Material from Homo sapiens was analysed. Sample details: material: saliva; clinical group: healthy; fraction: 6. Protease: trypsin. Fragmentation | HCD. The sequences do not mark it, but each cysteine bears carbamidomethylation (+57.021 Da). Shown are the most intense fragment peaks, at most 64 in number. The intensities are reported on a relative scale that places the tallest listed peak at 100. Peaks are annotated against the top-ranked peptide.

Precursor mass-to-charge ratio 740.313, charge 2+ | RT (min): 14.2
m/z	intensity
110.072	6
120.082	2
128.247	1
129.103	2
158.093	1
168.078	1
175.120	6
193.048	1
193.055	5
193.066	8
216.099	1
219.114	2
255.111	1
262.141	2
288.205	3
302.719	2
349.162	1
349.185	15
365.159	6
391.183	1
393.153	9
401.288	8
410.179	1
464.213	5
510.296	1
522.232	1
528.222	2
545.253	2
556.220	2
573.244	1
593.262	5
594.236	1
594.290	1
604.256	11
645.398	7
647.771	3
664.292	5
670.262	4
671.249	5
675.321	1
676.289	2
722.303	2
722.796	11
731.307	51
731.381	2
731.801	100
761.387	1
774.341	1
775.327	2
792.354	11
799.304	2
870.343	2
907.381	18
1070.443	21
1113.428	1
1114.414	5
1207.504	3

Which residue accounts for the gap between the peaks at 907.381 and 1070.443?
The gap equals 163.062 and corresponds to tyrosine (Y), which has a residue mass of 163.063.

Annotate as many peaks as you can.
m/z 175.120: y1 +R
m/z 349.185: y3 +SS
m/z 464.213: y4 +D
m/z 593.262: y5 +Q(deam)
m/z 664.292: y6 +A
m/z 792.354: y7 +Q
m/z 907.381: y8 +D
m/z 1070.443: y9 +Y
m/z 1207.504: y10 +H
m/z 604.256: y10 2+
m/z 647.771: y11 2+ +S
m/z 676.289: y12 2+ +G
m/z 410.179: b4
m/z 573.244: b5 +Y
m/z 774.341: y7-H2O
m/z 775.327: y7-NH3
m/z 168.078: b2-H2O
m/z 255.111: b3-H2O
m/z 393.153: b4-NH3
m/z 556.220: b5-NH3
m/z 670.262: b6-H2O
m/z 671.249: b6-NH3
m/z 799.304: b7-NH3
m/z 870.343: b8-NH3
m/z 1113.428: b10-H2O
m/z 1114.414: b10-NH3
m/z 158.093: a2
m/z 545.253: a5
m/z 731.307: precursor-H2O 2+
m/z 731.801: precursor-NH3 2+
m/z 110.072: H immonium

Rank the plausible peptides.
QGSHYDQAQ(deam)DSSR (99%)